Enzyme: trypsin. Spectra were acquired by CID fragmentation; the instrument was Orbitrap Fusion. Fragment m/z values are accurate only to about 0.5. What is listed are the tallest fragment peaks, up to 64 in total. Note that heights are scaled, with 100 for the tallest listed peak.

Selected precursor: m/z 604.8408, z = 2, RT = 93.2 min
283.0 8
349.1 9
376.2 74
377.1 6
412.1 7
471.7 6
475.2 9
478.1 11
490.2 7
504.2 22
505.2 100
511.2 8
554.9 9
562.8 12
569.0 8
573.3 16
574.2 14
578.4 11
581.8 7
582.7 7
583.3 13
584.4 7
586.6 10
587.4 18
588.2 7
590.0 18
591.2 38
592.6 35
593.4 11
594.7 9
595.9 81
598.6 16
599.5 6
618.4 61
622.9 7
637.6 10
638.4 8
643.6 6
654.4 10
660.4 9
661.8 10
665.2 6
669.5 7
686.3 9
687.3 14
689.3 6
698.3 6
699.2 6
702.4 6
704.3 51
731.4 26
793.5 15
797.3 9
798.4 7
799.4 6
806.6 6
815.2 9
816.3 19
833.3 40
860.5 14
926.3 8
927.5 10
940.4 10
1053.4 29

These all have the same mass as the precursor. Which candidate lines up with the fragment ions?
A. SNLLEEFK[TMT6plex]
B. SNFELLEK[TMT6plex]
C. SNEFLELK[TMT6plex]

The answer is B. How many b and y ions does each candidate match? 4 for A, 11 for B and 7 for C.

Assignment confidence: confident
Peak labels: y1 (376.2) | y2 (505.2) | y3 (618.4) | y4 (731.4) | y5 (860.5) | y6++ (504.2) | b3 (349.1) | b4 (478.1) | b5 (591.2) | b6 (704.3) | b7 (833.3) | b6-H2O (686.3) | b6-NH3 (687.3) | b7-H2O (815.2) | b7-NH3 (816.3) | parent-H2O++ (595.9) | y1 13C (377.1)